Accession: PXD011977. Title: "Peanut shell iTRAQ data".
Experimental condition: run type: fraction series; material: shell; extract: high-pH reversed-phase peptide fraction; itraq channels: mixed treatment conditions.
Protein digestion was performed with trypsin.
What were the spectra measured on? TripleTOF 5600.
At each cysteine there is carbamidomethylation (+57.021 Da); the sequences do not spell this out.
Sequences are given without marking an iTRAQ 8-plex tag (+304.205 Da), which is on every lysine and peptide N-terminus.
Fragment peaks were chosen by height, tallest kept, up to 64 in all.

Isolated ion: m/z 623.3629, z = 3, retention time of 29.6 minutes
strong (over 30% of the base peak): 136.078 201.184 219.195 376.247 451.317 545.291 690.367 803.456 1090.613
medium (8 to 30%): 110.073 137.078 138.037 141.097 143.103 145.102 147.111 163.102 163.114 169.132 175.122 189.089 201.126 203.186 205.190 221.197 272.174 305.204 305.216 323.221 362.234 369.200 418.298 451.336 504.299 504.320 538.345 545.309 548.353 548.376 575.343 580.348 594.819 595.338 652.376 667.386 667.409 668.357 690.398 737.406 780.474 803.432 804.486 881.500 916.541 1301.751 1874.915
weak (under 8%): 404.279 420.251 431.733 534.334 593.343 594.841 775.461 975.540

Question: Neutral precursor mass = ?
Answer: Neutral mass: 1867.067 Da; formula: (m/z − 1.00728) × 3.

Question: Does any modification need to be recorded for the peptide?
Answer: No, there is none to report.

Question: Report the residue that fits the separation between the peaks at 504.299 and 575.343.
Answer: The spacing comes out at 71.044. That corresponds to alanine (A), residue mass 71.037.

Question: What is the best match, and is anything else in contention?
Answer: AQADLIATLSEK
Assignment confidence: 0.99

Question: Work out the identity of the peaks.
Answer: y_1 = 451.32, y_3 = 667.39, y_4 = 780.47, b_1 = 376.25, b_2 = 504.30, b_3 = 575.34, b_4 = 690.37, b_5 = 803.46, b_6 = 916.54, a_5 = 775.46

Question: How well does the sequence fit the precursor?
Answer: Expected m/z 623.3698; deviation -11.1 ppm.